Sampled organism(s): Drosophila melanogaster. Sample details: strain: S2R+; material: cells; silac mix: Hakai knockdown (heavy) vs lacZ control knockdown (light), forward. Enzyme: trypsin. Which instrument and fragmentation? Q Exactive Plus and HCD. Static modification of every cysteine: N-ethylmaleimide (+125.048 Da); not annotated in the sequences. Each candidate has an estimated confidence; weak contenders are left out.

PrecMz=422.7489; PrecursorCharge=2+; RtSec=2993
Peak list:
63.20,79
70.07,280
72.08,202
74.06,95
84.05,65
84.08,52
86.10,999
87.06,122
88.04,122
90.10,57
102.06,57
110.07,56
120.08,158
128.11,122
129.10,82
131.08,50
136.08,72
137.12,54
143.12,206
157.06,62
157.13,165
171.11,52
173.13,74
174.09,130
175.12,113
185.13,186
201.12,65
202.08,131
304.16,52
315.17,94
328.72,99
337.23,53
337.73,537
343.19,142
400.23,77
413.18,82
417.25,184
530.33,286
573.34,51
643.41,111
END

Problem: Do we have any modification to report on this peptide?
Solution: No reportable modification.

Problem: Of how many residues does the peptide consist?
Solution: A total of 7 residues.

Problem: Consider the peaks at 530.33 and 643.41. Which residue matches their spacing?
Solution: The difference is 113.08, which corresponds to leucine or isoleucine (L/I), residue mass 113.08.

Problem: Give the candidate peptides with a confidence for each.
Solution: NSLLIER (confidence 98%)

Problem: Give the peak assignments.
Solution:
84.05,imm. E-H2O
86.10,imm. L/I
87.06,a1
102.06,imm. E
173.13,internal SL-CO
174.09,a2
175.12,y1
201.12,internal SL
202.08,b2
304.16,y2
315.17,b3
417.25,y3
530.33,y4
643.41,y5

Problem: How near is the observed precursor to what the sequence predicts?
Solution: The mass error is +2.2 ppm, as the calculated m/z is 422.7480.